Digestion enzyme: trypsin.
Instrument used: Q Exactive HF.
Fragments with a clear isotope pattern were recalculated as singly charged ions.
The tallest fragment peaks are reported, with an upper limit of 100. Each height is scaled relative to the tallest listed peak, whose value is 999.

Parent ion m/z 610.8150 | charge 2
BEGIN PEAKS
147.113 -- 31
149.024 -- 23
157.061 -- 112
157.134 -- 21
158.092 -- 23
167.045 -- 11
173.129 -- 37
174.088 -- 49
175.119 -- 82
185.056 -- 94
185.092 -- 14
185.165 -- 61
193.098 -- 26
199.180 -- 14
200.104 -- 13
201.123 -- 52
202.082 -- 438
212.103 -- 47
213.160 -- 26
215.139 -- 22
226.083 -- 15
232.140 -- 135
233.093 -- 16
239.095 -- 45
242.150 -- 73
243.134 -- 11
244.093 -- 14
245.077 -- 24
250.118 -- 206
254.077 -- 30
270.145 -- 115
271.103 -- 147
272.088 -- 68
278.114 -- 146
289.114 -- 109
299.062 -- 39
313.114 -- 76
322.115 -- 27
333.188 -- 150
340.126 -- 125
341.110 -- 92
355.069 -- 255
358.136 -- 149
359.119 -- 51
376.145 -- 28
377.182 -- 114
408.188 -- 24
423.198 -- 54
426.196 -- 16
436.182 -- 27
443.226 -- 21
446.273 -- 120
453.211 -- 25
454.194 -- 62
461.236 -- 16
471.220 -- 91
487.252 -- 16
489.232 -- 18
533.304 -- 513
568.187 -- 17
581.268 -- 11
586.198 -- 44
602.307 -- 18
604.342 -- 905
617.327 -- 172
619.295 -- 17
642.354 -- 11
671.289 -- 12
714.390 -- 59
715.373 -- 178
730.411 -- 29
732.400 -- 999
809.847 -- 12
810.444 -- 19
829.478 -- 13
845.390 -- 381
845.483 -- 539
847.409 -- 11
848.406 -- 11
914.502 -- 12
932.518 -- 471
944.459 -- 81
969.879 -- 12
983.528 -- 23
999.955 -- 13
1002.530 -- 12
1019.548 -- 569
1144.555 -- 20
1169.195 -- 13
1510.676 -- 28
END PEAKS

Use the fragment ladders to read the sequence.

The uncharged mass of the precursor at m/z 610.8150 (2+) is 1219.615 Da.

In the y series, reading runs from the C-terminus and begins at water plus a proton (19.018):
y1 175.119: +156.101 = R
y2 232.140: +57.021 = G
y3 333.188: +101.048 = T
y4 446.273: +113.085 = L/I
y5 533.304: +87.031 = S
y6 604.342: +71.038 = A
y7 732.400: +128.058 = Q
y8 845.483: +113.083 = L/I
y9 932.518: +87.035 = S
y10 1019.548: +87.030 = S
Difference between MH+ and the last y ion: 201.07 = a gap that could be N + S

The b series goes from the N-terminus, and its starting value is a proton (1.007):
b2 202.082: +201.075 = a gap that could be N + S
b3 289.114: +87.032 = S
b4 376.145: +87.031 = S
b5 489.232: +113.087 = L/I

These steps get as far as [201.075]SSLQASLTGR, leaving the gaps open. L is written for L/I.

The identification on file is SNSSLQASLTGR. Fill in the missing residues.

SN weighs 201.075, for the gap of 201.075.
Total: 1219.616 Da calculated, 1219.615 Da from the precursor.

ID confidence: 0.99
Peak assignments:
- 175.119: y1
- 232.140: y2
- 333.188: y3
- 446.273: y4
- 533.304: y5
- 604.342: y6
- 732.400: y7
- 845.483: y8
- 932.518: y9
- 1019.548: y10
- 202.082: b2
- 289.114: b3
- 376.145: b4
- 489.232: b5
- 158.092: y1-NH3
- 714.390: y7-H2O
- 715.373: y7-NH3
- 914.502: y9-H2O
- 1002.530: y10-NH3
- 185.056: b2-NH3
- 271.103: b3-H2O
- 272.088: b3-NH3
- 358.136: b4-H2O
- 359.119: b4-NH3
- 471.220: b5-H2O
- 174.088: a2
- 461.236: a5
- 602.307: precursor-NH3++
- 173.129: int(SL-CO)
- 200.104: int(QA)
- 201.123: int(SL)
- 215.139: int(LT)
- 242.150: int(LQ)